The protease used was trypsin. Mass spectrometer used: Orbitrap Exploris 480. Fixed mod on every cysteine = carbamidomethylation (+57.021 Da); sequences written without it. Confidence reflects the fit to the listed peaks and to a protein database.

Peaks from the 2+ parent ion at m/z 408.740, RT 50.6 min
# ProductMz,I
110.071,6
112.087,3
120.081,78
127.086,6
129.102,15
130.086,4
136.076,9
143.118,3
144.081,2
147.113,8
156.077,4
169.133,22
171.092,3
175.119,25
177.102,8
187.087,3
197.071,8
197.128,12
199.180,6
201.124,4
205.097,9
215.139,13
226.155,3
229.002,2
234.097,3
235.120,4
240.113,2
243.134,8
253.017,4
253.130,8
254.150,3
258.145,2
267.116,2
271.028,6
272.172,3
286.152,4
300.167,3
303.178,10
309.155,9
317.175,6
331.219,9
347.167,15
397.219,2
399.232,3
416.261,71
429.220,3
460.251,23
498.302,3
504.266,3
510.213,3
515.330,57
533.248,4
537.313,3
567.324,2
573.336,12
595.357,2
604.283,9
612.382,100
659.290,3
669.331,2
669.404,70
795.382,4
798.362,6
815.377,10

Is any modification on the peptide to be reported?
Nope.

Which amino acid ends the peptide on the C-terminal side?
Arginine (R).

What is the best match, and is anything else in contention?
FGPVLQR
How sure: very strong
Alternatives: none

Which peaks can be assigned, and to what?
612.382	y5
120.081	imm F
416.261	y3
669.404	y6
515.330	y4
175.119	y1
169.133	int(PV-CO)
197.128	int(PV)
303.178	y2
205.097	b2
177.102	a2
286.152	y2-NH3
399.232	y3-NH3
187.087	b2-H2O
254.150	int(GPV)
498.302	y4-NH3
112.087	imm R-NH3
595.357	y5-NH3

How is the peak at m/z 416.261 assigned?
m/z 416.261 is identified as y3, representing the last 3 residues (LQR), charge 1+.

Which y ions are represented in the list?
y1, y2, y3, y4, y5 and y6.